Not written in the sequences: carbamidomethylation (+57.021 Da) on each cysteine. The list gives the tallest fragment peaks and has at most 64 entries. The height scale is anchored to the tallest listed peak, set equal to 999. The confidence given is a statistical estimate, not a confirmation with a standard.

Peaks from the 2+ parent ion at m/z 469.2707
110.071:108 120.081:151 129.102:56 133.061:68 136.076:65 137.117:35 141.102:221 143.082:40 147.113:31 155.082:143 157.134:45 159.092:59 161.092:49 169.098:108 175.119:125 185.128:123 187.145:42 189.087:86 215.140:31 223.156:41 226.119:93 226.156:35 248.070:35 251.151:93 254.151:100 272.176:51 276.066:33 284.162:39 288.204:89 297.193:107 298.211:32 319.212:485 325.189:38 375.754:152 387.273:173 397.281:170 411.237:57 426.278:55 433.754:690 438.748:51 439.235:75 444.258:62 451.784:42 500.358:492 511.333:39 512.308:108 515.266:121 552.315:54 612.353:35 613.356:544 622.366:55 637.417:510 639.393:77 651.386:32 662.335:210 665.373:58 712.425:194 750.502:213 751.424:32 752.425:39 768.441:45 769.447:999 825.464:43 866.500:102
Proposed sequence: APGVTDVLR[+10.0083]
Confidence: firm
Other candidates: none in contention
PTMs: a heavy SILAC label on R9; Elemental formula: C34[13C]6H70N8[15N]4O13; Monoisotopic mass: 936.5268 Da; Mass error: +0.1 ppm; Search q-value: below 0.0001; Protein: Interferon-induced protein with tetratricopeptide repeats 2 (IFIT2, P09913); Protein's organism: Homo sapiens; Neutral mass: 936.527 Da
Annotated peaks: a(2) 141.102; PG internal 155.082; b(2) 169.098; y(1) 185.128; b(3) 226.119; PGV internal 254.151; a(4) 297.193; y(2) 298.211; b(4) 325.189; y(3) 397.281; y(8)^2 433.754; y(4) 512.308; y(5) 613.356; y(6) 712.425; y(7)-NH3 752.425; y(7) 769.447; y(8) 866.500

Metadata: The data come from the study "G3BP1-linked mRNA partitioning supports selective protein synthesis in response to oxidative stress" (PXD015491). The sample comes from Homo sapiens. Experimental condition: strain: PC-3; material: cells; extract: streptavidin pull-down of APEX-biotinylated proteins; silac mix: light empty-vector APEX control and heavy APEX-G3BP1. enzyme=trypsin. Spectra were recorded on Orbitrap Fusion Lumos using HCD fragmentation.